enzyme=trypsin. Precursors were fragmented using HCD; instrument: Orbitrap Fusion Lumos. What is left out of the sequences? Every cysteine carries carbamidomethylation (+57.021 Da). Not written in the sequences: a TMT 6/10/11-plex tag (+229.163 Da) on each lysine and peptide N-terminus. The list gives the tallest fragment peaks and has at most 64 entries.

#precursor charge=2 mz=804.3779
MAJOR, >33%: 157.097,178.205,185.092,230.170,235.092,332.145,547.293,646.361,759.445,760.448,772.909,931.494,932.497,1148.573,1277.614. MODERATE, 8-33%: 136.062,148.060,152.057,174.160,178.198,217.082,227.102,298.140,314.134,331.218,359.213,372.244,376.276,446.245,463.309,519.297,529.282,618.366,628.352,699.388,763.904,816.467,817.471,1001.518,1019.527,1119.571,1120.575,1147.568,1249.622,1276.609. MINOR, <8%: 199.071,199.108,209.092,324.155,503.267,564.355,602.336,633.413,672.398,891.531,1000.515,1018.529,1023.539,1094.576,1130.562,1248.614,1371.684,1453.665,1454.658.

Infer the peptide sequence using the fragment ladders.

The precursor ion (m/z 804.3779, charge 2+) has a neutral mass of 1606.741 Da.

Reading from the C-terminal end, the y series starts at water plus a proton (19.018):
y1 148.060: +129.042 = E
y2 235.092: +87.032 = S
y3 332.145: +97.053 = P
Subtract the last y ion from the whole peptide (MH+): 1275.60 = residues not identified by this step

b series, reading in from the N-terminus, initial value a proton (1.007):
b1 359.213: +358.206 = E with the terminal +229.16
b2 446.245: +87.032 = S
b3 547.293: +101.048 = T
b4 646.361: +99.068 = V
b5 759.445: +113.084 = L/I
b6 816.467: +57.022 = G
b7 931.494: +115.027 = D
b8 1018.529: +87.035 = S
b9 1147.568: +129.039 = E
b10 1276.609: +129.041 = E
Between the last b ion and the whole peptide (MH+ - H2O): 313.13 = residues not identified by this step

Matched to ESTVLGDSEEPSE, 1606.741 Da calc. Note that the steps do not separate L from I.

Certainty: 99%
Assignments:
148.060,y1
217.082,y2-H2O
230.170,cleaved tag
235.092,y2
314.134,y3-H2O
331.218,a1
332.145,y3
359.213,b1
446.245,b2
519.297,a3
529.282,b3-H2O
547.293,b3
618.366,a4
628.352,b4-H2O
646.361,b4
759.445,b5
816.467,b6
931.494,b7
1000.515,b8-H2O
1018.529,b8
1119.571,a9
1147.568,b9
1248.614,a10
1276.609,b10